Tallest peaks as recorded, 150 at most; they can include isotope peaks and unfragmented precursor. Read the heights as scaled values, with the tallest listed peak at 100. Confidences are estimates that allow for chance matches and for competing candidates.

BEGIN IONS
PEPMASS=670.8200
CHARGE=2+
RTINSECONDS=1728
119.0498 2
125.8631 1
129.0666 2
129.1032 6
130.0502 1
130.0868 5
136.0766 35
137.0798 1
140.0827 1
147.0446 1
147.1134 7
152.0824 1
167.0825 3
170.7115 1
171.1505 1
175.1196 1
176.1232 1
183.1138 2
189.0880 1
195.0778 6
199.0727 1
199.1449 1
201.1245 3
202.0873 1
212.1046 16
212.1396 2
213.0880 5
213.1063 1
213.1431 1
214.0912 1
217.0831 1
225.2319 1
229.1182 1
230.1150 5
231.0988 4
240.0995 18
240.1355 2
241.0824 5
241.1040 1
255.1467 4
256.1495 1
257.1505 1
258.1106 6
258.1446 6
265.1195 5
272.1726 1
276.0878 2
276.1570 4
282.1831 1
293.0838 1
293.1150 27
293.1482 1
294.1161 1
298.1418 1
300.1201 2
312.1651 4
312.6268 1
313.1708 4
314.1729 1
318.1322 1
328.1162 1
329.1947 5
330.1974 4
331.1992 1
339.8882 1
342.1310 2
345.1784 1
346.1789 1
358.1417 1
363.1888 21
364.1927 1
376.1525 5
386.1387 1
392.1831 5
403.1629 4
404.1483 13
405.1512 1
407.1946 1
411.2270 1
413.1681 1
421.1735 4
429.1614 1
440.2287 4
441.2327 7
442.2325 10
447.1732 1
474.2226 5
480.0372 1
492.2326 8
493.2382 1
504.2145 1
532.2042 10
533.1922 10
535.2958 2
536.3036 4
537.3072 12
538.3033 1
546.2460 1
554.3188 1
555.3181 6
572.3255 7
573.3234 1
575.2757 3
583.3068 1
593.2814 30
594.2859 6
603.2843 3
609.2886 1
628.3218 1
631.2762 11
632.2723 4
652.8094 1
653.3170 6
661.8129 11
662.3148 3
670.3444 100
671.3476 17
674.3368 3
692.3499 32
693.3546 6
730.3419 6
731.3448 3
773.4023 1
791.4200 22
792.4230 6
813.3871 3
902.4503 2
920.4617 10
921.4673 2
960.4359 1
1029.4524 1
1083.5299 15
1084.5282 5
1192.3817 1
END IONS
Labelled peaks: 129.10 y1-H2O; 130.09 y1-NH3; 136.08 imm. Y; 137.08 imm. Y isotope; 147.11 y1; 171.15 internal-VV-CO; 183.11 internal-VT-H2O; 189.09 internal-ES-CO; 199.07 internal-ES-H2O; 199.14 internal-VV; 201.12 internal-VT; 213.09 internal-TE-H2O; 214.09 internal-TE-H2O isotope; 217.08 internal-ES; 229.12 internal-EV; 230.12 a2; 231.10 internal-TE; 240.10 b2-H2O; 241.08 b2-NH3; 241.10 b2-H2O isotope; 258.11 b2; 258.14 y2-H2O; 265.12 internal-EY-CO; 276.16 y2; 293.12 internal-EY; 294.12 internal-EY isotope; 300.12 internal-TES-H2O; 318.13 internal-TES; 345.18 y3-H2O; 363.19 y3; 364.19 y3 isotope; 392.18 internal-YEV; 403.16 b3-H2O; 404.15 b3-NH3; 405.15 b3-NH3 isotope; 421.17 b3; 447.17 internal-TESE; 474.22 y4-H2O; 492.23 y4; 493.24 y4 isotope; 532.20 b4-H2O; 533.19 b4-NH3; 575.28 y5-H2O; 593.28 y5; 594.29 y5 isotope; 631.28 b5-H2O; 661.81 precursor-H2O++; 662.31 precursor-H2O++ isotope; 674.34 y6-H2O; 692.35 y6; 693.35 y6 isotope; 730.34 b6-H2O; 731.34 b6-H2O isotope; 773.40 y7-H2O; 791.42 y7; 792.42 y7 isotope; 902.45 y8-H2O; 920.46 y8; 921.47 y8 isotope; 960.44 b8-H2O; 1083.53 y9; 1084.53 y9 isotope
Assignment: QEYEVVTESEK
Confidence: confident, 99%
PTMs: none
Formula: C57H89N13O24
Calculated monoisotopic mass: 1339.6143 Da
Mass error: +8.3 ppm
Matched intensity: 60%
Bond coverage: 9 of 10

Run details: The sample was sourced from Homo sapiens. The experiment used HCD for fragmentation.